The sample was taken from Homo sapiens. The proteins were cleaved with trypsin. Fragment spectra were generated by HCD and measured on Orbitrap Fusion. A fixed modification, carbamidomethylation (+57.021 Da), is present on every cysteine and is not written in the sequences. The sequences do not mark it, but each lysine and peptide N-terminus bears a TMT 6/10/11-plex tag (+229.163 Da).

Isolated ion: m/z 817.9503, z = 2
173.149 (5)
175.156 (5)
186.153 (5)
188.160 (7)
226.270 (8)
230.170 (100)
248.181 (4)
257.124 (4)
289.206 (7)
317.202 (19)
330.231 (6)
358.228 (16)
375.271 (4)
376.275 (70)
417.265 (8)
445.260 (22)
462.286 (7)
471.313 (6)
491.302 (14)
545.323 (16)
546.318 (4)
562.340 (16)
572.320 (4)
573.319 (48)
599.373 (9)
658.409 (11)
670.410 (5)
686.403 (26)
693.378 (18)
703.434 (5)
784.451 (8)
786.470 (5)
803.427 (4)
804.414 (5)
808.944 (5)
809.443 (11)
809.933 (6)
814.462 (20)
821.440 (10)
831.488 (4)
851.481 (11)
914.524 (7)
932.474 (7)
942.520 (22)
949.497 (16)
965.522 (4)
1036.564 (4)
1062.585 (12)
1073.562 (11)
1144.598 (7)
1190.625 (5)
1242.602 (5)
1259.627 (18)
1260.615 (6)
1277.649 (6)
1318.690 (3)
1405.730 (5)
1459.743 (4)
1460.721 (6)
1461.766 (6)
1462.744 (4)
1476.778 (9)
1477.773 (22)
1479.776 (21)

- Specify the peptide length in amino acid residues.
  Length: 10 residues.

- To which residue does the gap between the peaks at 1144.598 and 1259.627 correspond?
  The separation is 115.029, consistent with aspartate (D) at residue mass 115.027.

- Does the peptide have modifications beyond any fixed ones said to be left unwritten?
  No, there is none to report.

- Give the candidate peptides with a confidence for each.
  SQQIQQMADK, 0.99

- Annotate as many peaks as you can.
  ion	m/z
cleaved tag	230.170
internal QQ	257.124
a1	289.206
b1	317.202
y1	376.275
a2	417.265
b2	445.260
y2	491.302
a3	545.323
y3	562.340
b3	573.319
a4	658.409
b4	686.403
y4	693.378
a5	786.470
y5-H2O	803.427
y5-NH3	804.414
precursor-H2O^2	808.944
precursor-NH3^2	809.443
b5	814.462
y5	821.440
a6	914.524
y6-NH3	932.474
b6	942.520
y6	949.497
y7	1062.585
b7	1073.562
b8	1144.598
b9-NH3	1242.602
b9	1259.627
y9	1318.690